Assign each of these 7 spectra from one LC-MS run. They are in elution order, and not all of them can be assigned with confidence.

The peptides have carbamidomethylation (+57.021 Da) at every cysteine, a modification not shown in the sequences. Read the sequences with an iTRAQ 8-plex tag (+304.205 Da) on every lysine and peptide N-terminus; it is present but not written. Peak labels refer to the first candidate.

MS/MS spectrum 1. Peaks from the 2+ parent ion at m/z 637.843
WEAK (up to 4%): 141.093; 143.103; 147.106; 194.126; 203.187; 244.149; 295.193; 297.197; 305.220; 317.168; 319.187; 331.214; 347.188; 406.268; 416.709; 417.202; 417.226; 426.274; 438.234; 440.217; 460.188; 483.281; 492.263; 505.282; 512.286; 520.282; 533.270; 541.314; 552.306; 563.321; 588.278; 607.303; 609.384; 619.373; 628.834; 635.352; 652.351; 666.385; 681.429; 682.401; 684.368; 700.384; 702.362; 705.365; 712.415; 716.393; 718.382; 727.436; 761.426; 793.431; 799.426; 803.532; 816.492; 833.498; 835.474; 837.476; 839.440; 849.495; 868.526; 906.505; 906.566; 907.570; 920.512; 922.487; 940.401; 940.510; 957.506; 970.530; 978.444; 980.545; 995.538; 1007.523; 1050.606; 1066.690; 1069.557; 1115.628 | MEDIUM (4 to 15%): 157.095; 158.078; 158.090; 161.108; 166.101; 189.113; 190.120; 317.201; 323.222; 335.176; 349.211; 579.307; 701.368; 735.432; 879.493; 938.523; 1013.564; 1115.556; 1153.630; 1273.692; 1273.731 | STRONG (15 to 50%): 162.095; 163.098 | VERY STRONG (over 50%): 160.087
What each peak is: -
Match: no confident match

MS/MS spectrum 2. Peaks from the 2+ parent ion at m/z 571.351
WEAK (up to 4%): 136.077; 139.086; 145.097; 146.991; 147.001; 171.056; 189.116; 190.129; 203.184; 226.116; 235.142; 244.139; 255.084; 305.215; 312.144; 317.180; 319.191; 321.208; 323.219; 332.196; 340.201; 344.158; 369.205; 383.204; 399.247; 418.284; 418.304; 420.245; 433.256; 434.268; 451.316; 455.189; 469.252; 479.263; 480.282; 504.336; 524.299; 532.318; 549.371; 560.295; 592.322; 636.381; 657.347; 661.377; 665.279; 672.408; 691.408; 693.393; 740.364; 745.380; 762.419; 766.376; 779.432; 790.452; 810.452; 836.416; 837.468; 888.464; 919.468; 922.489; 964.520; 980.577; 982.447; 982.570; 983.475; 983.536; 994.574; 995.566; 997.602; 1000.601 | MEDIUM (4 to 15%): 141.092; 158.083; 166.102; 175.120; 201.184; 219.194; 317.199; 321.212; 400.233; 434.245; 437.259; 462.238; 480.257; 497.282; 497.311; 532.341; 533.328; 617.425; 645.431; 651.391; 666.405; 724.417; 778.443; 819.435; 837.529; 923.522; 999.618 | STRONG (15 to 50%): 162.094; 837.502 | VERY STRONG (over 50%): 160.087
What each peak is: -
Match: unassigned

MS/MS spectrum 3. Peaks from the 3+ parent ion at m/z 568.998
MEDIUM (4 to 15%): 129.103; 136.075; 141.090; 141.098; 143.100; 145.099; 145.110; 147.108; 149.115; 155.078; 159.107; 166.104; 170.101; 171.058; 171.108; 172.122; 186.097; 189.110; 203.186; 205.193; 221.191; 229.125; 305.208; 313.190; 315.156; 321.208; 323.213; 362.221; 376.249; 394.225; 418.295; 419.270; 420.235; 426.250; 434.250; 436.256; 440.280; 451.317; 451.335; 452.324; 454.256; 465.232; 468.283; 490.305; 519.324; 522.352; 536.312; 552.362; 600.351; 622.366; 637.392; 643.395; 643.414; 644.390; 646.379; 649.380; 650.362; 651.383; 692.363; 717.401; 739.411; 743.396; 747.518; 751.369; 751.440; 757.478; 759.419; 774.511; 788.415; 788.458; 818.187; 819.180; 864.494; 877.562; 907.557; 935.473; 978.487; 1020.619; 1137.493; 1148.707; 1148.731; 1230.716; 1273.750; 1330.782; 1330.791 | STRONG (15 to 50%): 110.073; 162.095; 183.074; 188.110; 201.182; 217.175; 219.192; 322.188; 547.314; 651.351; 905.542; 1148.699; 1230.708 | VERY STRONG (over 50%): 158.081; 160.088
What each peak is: -
Match: none found

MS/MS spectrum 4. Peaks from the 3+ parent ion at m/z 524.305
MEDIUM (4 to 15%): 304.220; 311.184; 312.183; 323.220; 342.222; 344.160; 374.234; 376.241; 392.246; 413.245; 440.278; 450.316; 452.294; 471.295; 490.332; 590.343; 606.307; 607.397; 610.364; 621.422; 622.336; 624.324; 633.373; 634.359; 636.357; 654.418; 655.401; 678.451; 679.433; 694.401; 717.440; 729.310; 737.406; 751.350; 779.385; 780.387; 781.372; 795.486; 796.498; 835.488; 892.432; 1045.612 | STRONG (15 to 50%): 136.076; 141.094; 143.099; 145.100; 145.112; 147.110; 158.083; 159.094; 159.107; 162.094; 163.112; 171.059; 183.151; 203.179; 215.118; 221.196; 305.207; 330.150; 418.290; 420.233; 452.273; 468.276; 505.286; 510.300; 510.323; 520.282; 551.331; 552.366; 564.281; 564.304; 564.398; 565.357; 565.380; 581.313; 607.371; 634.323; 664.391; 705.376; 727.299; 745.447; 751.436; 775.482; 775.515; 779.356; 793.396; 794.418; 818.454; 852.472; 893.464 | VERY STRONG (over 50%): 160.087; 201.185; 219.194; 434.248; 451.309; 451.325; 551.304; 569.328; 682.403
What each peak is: -
Match: not identified

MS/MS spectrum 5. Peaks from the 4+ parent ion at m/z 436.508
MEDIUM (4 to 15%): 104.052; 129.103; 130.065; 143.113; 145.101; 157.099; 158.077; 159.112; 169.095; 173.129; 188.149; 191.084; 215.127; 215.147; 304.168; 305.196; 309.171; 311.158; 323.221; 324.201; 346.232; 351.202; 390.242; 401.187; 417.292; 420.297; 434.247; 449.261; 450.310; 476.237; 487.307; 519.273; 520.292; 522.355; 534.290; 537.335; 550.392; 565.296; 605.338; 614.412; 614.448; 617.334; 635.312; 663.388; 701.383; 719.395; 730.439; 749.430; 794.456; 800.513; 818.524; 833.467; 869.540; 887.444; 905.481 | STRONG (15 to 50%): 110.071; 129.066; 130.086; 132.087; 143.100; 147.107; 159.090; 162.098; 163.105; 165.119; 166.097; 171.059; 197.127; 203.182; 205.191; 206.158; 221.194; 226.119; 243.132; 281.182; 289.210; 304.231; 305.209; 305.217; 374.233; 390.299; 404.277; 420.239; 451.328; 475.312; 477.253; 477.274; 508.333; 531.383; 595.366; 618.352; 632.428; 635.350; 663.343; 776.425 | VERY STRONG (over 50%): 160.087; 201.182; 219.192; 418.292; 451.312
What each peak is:
* 451.312 = y1 +K
* 550.392 = y2 +V
* 794.456 = y4 +ED
* 418.292 = b1 +I
* 531.383 = b2 +I
* 632.428 = b3 +T
* 818.524 = b5 +VS
* 324.201 = y3-H2O++
* 614.412 = b3-H2O
* 800.513 = b5-H2O
* 390.299 = a1
* 104.052 = imm(M)
Match: IITVSMEDVK
Confidence in the match: good
Stretches of unproven order: V4-S5, E7-D8

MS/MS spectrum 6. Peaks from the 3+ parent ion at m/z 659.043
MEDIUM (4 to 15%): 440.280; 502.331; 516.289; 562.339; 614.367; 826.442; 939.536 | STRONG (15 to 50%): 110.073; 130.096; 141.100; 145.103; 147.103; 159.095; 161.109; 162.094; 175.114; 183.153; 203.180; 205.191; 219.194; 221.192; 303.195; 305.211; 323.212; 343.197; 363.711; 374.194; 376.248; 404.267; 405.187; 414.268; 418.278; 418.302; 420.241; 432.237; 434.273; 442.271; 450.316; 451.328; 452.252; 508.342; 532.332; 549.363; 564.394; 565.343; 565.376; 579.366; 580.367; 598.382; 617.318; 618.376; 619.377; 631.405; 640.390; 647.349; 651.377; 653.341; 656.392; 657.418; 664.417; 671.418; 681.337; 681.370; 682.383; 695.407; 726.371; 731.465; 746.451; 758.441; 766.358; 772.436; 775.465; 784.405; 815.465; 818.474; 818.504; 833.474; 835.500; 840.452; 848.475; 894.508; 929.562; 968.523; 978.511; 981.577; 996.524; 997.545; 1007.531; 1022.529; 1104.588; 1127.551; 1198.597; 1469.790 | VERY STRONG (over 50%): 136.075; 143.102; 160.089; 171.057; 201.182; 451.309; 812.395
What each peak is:
* 451.309 = y1 +K
* 664.417 = y3 +VN
* 532.332 = b2 +NL
* 631.405 = b3 +V
* 833.474 = b5 +DS
* 996.524 = b6 +Y
* 1127.551 = b7 +M
* 1198.597 = b8 +A
* 614.367 = b3-NH3
* 815.465 = b5-H2O
* 978.511 = b6-H2O
* 968.523 = a6
* 136.075 = imm(Y)
* 305.211 = intact tag
Match: NLVDSYMAIVNK
Confidence in the match: tentative

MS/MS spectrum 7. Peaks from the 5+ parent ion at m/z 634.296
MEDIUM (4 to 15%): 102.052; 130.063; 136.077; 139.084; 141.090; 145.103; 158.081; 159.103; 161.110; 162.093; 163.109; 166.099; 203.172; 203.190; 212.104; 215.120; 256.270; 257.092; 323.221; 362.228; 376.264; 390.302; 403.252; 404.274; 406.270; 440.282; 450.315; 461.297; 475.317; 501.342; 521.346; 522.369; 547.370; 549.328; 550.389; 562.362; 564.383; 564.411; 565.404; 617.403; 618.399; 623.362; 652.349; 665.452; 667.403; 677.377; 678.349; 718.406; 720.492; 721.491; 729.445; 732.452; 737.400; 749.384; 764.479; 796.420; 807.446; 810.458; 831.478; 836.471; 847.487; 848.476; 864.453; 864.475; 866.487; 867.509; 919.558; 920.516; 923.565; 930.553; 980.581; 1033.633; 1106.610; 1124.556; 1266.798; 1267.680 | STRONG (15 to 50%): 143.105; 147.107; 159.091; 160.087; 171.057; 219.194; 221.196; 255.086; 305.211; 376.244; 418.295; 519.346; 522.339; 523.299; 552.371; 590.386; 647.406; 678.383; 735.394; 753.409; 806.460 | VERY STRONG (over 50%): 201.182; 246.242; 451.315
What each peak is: -
Match: no reliable match

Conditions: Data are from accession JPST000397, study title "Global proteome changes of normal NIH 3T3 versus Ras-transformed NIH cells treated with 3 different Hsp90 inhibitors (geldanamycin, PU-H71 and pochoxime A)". The sample was prepared from Mus musculus. The sample: material: cultured fibroblast cells; time: 24 h treatment; medium: DMEM with 10% fetal bovine serum; mixed in run: normal NIH-3T3 and Ras-transformed NIH-3T3 cells treated with vehicle (DMSO), geldanamycin, PU-H71 or pochoxime A. Proteolytic enzyme: trypsin. MS used: TripleTOF 5600.